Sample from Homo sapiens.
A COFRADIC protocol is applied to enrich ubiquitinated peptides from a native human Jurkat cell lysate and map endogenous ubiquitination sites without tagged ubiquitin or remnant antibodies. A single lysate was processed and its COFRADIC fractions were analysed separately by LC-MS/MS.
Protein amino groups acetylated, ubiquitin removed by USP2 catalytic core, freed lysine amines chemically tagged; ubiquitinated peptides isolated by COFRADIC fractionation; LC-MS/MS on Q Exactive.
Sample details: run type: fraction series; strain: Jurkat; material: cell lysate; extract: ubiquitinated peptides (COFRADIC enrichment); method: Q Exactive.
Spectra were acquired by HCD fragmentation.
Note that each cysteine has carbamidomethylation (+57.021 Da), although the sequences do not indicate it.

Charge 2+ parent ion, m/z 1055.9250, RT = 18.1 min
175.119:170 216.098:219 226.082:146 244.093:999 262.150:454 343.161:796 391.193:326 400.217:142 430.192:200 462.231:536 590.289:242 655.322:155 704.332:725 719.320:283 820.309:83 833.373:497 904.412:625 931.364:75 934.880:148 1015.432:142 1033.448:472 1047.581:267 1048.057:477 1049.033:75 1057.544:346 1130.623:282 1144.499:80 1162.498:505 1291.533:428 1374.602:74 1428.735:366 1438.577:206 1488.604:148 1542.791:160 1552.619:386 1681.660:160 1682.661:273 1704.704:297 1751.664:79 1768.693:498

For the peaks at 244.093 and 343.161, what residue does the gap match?
Here the gap is 99.068, a match for valine (V) with its residue mass of 99.068.

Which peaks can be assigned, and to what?
175.119,y1
262.150,y2
391.193,y3
462.231,y4
590.289,y5
704.332,y6
833.373,y7
904.412,y8
1033.448,y9
1162.498,y10
1291.533,y11
1438.577,y12
1552.619,y13
1681.660,y14
1768.693,y15
244.093,b2
343.161,b3
430.192,b4
820.309,b7
1704.704,y15-CH4SO
1751.664,y15-NH3
226.082,b2-H2O
216.098,a2
1682.661,y14 iso1

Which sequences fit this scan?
{"NEVSENM[Oxidation]EEEAENQAESR": "99%"}

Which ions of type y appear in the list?
y1, y2, y3, y4, y5, y6, y7, y8, y9, y10, y11, y12, y13, y14 and y15.

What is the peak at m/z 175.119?
m/z 175.119 is labelled y1, which refers to the last residue (R), charge 1+.

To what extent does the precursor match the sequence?
The mass error is -1.8 ppm, as the calculated m/z is 1055.9269.